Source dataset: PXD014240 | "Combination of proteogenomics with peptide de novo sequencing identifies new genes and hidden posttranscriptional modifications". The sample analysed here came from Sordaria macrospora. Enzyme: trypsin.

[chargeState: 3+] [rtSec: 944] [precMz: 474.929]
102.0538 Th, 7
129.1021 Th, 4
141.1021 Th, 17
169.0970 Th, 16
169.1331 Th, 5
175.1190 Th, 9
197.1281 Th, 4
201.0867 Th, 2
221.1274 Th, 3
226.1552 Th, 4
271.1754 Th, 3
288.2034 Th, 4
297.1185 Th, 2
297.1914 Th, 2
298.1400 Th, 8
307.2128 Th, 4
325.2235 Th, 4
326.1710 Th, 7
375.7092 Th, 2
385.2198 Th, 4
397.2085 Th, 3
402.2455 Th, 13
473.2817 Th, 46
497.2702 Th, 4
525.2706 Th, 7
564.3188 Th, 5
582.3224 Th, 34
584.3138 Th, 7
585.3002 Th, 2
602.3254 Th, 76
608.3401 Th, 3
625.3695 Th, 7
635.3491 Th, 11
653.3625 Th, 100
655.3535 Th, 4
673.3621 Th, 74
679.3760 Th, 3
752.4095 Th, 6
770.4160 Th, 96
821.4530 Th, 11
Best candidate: KPVEAGAPAEANLR - 0.99
PTMs: none
Molecular formula: C61H103N19O20
Monoisotopic mass: 1421.7627 Da
Intensity explained: 97%
Bonds covered: 10 of 13
Source protein: Actin-related protein 4 (SMACR_05805, A0A8S8ZLA6)
Protein positions: 253-266
Organism: Sordaria macrospora
Order not fixed by the main ion series: K1-P2, E4-G6
Peak labels:
102.0538	imm. E
141.1021	int AP-CO
169.0970	int AP
169.1331	int PV-CO
175.1190	y1
197.1281	int PV
201.0867	int EA
226.1552	b2
271.1754	y2-NH3
288.2034	y2
298.1400	int PAE
307.2128	b3-H2O
325.2235	b3
326.1710	int PVE
375.7092	b8++
385.2198	y3-NH3
397.2085	int PVEA
402.2455	y3
473.2817	y4
525.2706	int PVEAGA
564.3188	b6-H2O
582.3224	b6
584.3138	y5-H2O
585.3002	y5-NH3
602.3254	y5
625.3695	a7
635.3491	b7-H2O
653.3625	b7
655.3535	y6-H2O
673.3621	y6
752.4095	y7-H2O
770.4160	y7
821.4530	b9